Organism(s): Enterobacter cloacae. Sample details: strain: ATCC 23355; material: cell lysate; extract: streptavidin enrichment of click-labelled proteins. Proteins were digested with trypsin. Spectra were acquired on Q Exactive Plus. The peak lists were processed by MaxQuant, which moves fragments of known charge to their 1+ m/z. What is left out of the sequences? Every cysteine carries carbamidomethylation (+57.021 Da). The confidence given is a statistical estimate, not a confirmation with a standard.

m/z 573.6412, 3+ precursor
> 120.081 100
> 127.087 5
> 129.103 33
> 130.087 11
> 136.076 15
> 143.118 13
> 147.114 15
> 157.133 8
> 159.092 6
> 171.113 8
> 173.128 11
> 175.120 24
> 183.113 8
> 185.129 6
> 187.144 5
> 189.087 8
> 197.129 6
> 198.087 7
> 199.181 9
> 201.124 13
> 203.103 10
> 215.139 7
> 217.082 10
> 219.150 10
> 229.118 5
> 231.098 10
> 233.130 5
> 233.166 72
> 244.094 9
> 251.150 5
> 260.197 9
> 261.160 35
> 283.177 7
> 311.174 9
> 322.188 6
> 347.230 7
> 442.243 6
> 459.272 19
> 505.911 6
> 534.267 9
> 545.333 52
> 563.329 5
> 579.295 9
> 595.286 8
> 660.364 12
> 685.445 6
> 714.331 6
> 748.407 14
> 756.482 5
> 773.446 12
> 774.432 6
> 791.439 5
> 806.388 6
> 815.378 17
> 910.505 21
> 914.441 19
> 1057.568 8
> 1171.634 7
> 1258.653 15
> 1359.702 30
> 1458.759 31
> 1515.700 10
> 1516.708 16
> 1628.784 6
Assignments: {"y1": 147.114, "y2": 260.197, "y3": 347.230, "y5": 545.333, "y6": 660.364, "y7": 773.446, "y8": 910.505, "y9": 1057.568, "y10": 1171.634, "y11": 1258.653, "y12": 1359.702, "y13": 1458.759, "b2": 261.160, "y1-18": 129.103, "y1-17": 130.087, "b10-17(2+)": 579.295, "a2": 233.166, "int VT-28": 173.128, "int VT-18": 183.113, "int TS": 189.087, "int VT": 201.124, "int LD": 229.118, "int HL": 251.150, "F immonium": 120.081}
Sequence: LFVTSNFHLDPTSLK (99%)
Calculated mass: 1717.9039 Da
Precursor mass error: -1.2 ppm
Precursor neutral mass: 1717.902 Da